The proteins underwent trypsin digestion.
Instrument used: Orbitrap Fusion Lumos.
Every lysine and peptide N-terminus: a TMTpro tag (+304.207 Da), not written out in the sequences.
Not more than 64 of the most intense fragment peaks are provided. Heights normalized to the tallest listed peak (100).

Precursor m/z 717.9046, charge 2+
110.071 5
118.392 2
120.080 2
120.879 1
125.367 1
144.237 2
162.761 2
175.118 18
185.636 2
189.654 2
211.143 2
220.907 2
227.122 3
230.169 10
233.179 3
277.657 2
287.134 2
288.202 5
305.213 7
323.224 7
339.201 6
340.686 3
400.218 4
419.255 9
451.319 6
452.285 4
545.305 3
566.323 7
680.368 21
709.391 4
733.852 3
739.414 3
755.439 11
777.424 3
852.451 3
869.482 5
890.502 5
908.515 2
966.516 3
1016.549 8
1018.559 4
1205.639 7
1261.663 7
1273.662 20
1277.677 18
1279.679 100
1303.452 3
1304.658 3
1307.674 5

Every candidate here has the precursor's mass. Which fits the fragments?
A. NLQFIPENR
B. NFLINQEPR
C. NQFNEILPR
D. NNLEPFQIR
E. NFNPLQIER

(E)
Count of matched b and y ions: 3 for A, 5 for B, 3 for C, 4 for D and 11 for E.

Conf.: very high
Fragment matches:
mz,ion
120.080,imm. F
175.118,y1
287.134,y2-NH3
305.213,whole tag
339.201,int. PLQ
400.218,y3-NH3
419.255,b1
452.285,int. PLQI
545.305,y4
566.323,b2
680.368,b3
709.391,precursor-NH3(2+)
755.439,y6
777.424,b4
852.451,y7-NH3
869.482,y7
890.502,b5
1016.549,y8
1018.559,b6